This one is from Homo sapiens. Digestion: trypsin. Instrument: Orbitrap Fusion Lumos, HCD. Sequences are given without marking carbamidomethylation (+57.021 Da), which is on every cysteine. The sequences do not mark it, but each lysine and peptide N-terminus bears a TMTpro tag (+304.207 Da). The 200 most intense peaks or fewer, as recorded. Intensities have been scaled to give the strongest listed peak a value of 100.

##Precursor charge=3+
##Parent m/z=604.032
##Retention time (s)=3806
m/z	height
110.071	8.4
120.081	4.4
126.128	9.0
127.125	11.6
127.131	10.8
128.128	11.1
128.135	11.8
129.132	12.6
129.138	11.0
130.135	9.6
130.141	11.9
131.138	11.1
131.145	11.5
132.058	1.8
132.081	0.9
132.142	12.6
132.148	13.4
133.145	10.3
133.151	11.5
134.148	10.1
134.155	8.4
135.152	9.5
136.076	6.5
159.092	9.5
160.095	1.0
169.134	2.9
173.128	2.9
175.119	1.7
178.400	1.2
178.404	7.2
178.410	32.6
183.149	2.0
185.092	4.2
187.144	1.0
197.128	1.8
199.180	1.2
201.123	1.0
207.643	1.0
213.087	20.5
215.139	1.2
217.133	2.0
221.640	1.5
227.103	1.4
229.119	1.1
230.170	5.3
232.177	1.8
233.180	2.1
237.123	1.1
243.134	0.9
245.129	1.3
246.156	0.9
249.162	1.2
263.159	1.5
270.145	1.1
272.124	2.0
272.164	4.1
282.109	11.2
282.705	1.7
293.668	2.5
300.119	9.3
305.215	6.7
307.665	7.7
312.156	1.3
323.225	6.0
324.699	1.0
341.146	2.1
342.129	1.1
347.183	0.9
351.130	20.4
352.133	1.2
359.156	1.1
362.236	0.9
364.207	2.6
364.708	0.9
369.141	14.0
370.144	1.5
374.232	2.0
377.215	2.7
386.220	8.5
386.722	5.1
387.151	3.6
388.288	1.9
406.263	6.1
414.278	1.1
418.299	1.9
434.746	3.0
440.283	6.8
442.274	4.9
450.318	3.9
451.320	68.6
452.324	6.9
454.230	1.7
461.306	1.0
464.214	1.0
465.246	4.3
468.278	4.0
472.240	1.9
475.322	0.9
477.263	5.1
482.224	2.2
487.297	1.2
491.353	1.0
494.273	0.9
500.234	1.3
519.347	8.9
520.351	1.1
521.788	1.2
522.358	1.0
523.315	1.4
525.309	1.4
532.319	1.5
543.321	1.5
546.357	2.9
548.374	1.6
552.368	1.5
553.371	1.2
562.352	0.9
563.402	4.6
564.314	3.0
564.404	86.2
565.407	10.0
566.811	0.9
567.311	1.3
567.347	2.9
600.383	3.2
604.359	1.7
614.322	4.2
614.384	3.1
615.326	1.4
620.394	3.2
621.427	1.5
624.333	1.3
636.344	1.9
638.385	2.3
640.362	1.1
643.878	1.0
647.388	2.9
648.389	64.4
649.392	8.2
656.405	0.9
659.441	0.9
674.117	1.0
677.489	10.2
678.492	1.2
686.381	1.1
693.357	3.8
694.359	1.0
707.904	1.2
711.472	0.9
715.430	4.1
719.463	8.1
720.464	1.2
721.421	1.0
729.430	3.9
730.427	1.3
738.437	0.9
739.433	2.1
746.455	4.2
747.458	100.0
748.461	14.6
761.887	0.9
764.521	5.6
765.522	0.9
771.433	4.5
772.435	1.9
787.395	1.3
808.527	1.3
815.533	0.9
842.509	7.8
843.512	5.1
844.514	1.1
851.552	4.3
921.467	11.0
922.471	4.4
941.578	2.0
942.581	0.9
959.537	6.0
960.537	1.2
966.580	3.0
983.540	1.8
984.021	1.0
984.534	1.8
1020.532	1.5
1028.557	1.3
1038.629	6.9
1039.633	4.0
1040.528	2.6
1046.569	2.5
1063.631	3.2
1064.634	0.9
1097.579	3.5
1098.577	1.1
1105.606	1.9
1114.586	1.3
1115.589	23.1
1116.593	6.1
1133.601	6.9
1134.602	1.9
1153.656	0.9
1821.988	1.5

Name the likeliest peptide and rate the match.
TIEVPDSSILK [almost certain, 99%]

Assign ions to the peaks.
451.320	y1
564.404	y2
282.705	y2++
677.489	y3
764.521	y4
851.552	y5
966.580	y6
1063.631	y7
532.319	y7++
406.263	b1
519.347	b2
648.389	b3
747.458	b4
959.537	b6
1046.569	b7
1133.601	b8
523.315	y7-H2O++
1028.557	b7-H2O
1115.589	b8-H2O
491.353	a2
620.394	a3
719.463	a4
1105.606	a8
169.134	internal VP-CO
173.128	internal SI-CO
185.092	internal PD-CO
197.128	internal VP
201.123	internal SI
213.087	internal PD
215.139	internal IE-CO
229.119	internal EV
243.134	internal IE
282.109	internal PDS-H2O
300.119	internal PDS
312.156	internal VPD
387.151	internal PDSS
500.234	internal PDSSI
305.215	whole tag
126.128	tag reporter
127.125	tag reporter
127.131	tag reporter
128.128	tag reporter
128.135	tag reporter
129.132	tag reporter
129.138	tag reporter
130.135	tag reporter
130.141	tag reporter
131.138	tag reporter
131.145	tag reporter
132.142	tag reporter
132.148	tag reporter
133.145	tag reporter
133.151	tag reporter
134.148	tag reporter
134.155	tag reporter
135.152	tag reporter
452.324	y1 isotope
520.351	b2 isotope
565.407	y2 isotope
649.392	b3 isotope
678.492	y3 isotope
720.464	a4 isotope
748.461	b4 isotope
765.522	y4 isotope
960.537	b6 isotope
1064.634	y7 isotope
1116.593	b8-H2O isotope
1134.602	b8 isotope

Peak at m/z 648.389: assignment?
Peak m/z 648.389 -> b3: the first 3 residues (TIE), charge 1+.

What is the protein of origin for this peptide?
DENN domain-containing protein 10 (DENND10, Q8TCE6), residues 73 to 83.